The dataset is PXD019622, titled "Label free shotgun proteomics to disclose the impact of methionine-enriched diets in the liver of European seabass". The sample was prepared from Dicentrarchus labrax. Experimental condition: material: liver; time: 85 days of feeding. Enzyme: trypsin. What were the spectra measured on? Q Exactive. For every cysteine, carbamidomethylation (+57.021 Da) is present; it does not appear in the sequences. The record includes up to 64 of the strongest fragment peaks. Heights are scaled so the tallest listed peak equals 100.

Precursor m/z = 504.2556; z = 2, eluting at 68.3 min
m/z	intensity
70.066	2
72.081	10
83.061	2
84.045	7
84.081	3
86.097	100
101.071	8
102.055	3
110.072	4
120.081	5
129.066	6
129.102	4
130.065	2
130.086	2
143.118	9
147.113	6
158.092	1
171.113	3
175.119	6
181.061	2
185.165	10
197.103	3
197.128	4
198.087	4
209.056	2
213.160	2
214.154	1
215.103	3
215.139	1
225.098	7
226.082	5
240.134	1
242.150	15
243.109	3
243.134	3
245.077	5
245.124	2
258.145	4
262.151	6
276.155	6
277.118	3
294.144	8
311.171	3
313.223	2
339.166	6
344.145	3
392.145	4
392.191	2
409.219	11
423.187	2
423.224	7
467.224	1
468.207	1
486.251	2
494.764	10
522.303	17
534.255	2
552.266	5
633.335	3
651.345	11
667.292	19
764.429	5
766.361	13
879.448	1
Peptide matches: {"AGLVDEFEK": "99%"}
PTMs: none | Molecular formula: C45H70N10O16 | Matched intensity: 65% | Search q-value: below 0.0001 | Protein: ATP synthase subunit d, mitochondrial (A0A8C4GH83) | Taxon: Dicentrarchus labrax | Order not fixed by the main ion series: A1-G2
Assigned peaks:
ion	m/z
imm(L/I)	86.10
y5	667.29
b3	242.15
y6	766.36
int. LV-CO	185.17
imm(V)	72.08
int. GL-CO	143.12
a2	101.07
imm(E-H2O)	84.05
y3	423.22
b2	129.07
y1	147.11
y2	276.16
y4	552.27
imm(F)	120.08
int. DE	245.08
y2-H2O	258.15
y1-H2O	129.10
int. DEF	392.15
int. GL	171.11
int. EF	277.12
imm(K-NH3)	84.08
int. VDE	344.15
imm(E)	102.06
int. VD	215.10
y1-NH3	130.09
int. LV	213.16
y4-H2O	534.26
a3	214.15
y7	879.45
Looks chimeric with: QNLELFSR (2+), giving y1 175.12, b2 243.11, y2 262.15, y3 409.22, y4 522.30, y5 651.35, y6 764.43